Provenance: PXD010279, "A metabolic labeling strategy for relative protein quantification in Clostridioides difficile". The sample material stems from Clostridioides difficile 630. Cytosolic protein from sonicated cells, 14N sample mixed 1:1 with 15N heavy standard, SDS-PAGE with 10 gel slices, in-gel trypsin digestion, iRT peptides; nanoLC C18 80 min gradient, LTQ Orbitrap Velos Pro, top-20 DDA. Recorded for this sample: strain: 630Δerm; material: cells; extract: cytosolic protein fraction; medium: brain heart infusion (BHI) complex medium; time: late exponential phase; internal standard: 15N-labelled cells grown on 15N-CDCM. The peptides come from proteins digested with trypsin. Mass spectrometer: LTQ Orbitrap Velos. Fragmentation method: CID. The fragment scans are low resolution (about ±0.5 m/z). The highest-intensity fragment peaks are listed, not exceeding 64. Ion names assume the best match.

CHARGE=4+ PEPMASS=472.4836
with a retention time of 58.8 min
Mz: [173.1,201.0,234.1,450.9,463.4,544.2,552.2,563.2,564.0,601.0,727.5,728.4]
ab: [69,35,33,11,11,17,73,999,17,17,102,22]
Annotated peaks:
mz,ion
173.1,a(2)
201.0,b(2)
234.1,y(2)
552.2,b(14)+++
563.2,y(14)+++
Candidate sequences:
1. SLGYDEEKINNFKDSK [0.90]
PTMs: none
Chemical formula: C82H127N21O30
Calculated mass: 1885.9058 Da
Share of listed intensity explained: 86%
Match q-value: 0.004
From protein: (R)-2-hydroxy-4-methylpentanoate CoA-transferase (hadA, Q5U921)
Residues: 380-395
Neutral mass: 1885.905 Da
Order not shown by the fragments: S1-L2, G3-D14, S15-K16